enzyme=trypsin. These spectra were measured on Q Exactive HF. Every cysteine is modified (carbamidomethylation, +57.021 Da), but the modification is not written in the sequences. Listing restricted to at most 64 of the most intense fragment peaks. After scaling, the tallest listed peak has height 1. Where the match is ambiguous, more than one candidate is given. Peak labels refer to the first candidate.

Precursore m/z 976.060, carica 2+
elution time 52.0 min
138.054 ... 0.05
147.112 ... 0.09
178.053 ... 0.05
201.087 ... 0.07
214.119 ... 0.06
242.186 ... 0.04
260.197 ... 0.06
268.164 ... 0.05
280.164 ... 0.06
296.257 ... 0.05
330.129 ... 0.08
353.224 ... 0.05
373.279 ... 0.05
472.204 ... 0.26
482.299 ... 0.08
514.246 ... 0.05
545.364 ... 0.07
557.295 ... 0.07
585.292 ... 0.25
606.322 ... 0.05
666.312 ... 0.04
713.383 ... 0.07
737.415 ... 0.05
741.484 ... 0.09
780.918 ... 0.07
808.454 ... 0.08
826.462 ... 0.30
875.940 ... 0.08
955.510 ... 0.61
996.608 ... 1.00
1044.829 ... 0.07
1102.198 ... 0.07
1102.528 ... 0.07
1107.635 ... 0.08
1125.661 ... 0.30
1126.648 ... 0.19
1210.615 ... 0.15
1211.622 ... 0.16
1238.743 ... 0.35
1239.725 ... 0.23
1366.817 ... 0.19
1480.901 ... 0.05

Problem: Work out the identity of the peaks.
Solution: 996.608 y10, 955.510 b9, 1238.743 y12, 1125.661 y11, 826.462 b8, 472.204 b5, 585.292 b6, 1366.817 y13, 1211.622 b12 isotope, 1210.615 b12, 147.112 y1, 741.484 y7, 1107.635 y11-H2O, 330.129 int. AEE, 808.454 b8-H2O, 482.299 int. PVTAL, 557.295 a6, 545.364 y5, 713.383 b7, 780.918 b16-H2O^2, 201.087 int. AE, 214.119 b3, 260.197 y2, 373.279 y3, 242.186 y2-H2O

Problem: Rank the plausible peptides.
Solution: AAAEELKLEPGTPVTALIK - very high

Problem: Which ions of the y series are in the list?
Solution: y1, y2, y3, y5, y7, y10, y11, y12 and y13.

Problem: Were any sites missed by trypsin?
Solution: The enzyme failed to cut after K7, giving a count of 1.

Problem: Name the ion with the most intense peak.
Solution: The identity of the m/z 996.608 peak is y10: the last 10 residues (PGTPVTALIK), charge 1+.

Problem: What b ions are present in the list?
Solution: b3, b5, b6, b7, b8, b9 and b12.